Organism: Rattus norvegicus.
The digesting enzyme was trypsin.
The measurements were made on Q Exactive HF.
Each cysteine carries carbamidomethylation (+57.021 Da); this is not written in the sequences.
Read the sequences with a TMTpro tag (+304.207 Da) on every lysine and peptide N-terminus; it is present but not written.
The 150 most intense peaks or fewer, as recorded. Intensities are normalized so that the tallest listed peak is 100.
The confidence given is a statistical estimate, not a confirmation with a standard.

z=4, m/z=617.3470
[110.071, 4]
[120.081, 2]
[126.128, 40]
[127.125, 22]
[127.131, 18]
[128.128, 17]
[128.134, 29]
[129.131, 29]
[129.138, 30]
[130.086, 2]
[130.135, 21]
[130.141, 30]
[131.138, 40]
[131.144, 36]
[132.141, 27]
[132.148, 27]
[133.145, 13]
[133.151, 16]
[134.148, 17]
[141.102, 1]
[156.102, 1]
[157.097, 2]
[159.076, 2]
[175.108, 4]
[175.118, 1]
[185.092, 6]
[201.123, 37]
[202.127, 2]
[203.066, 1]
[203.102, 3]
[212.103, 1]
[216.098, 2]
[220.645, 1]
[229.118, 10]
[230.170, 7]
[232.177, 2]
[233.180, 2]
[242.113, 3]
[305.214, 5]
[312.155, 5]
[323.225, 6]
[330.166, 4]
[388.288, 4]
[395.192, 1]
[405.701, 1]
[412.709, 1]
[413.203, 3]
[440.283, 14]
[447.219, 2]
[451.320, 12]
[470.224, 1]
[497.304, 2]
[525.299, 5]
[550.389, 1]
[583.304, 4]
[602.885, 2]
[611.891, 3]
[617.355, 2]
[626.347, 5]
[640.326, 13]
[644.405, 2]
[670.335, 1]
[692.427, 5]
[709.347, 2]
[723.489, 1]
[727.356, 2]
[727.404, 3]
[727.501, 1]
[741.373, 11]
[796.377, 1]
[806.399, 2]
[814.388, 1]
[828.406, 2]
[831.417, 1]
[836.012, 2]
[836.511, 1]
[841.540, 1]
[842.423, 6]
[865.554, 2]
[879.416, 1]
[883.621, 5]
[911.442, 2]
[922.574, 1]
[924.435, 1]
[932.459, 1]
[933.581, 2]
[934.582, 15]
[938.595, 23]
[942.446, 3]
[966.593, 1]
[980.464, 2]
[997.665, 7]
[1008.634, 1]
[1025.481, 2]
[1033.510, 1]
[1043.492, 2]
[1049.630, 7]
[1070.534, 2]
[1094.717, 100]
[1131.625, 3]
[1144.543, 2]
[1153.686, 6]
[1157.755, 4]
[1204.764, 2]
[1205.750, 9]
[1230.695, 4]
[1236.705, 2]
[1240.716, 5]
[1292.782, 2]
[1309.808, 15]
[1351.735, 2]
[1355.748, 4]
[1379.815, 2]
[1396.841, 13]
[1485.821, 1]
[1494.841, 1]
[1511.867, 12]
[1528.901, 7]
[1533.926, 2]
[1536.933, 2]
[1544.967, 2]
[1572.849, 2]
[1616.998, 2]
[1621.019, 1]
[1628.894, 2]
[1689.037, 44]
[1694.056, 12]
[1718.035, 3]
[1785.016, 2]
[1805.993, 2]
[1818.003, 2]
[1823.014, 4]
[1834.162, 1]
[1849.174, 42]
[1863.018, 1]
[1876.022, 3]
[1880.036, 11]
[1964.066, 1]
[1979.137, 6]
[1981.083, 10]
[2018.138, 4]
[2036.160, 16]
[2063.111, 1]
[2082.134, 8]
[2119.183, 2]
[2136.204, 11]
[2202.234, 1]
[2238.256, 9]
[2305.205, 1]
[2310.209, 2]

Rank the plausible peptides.
DITTGYDSSQPNKK
Probability: 0.99
Could also be: none close

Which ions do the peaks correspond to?
126.128 (reporter ion); 127.125 (reporter ion); 127.131 (reporter ion); 128.128 (reporter ion); 128.134 (reporter ion); 129.131 (reporter ion); 129.138 (reporter ion); 130.135 (reporter ion); 130.141 (reporter ion); 131.138 (reporter ion); 131.144 (reporter ion); 132.141 (reporter ion); 132.148 (reporter ion); 133.145 (reporter ion); 133.151 (reporter ion); 134.148 (reporter ion); 305.214 (whole tag); 451.320 (y1); 611.891 (y5^2); 644.405 (int PNK); 883.621 (y2); 997.665 (y3); 1070.534 (b7); 1094.717 (y4); 1205.750 (y5-17); 1292.782 (y6-17); 1309.808 (y6); 1379.815 (y7-17); 1396.841 (y7); 1494.841 (y8-17); 1511.867 (y8)

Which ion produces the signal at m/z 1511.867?
m/z 1511.867 represents y8, namely the last 8 residues (DSSQPNKK), charge 1+.

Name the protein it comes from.
RCG40012, isoform CRA_a (Pgm2l1, A6I6M0), residues 529 to 542; it is shared, with other genes numbering 1.

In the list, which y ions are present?
y1, y2, y3, y4, y5, y6, y7 and y8.

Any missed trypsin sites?
No cut occurred after K13, so the count is 1.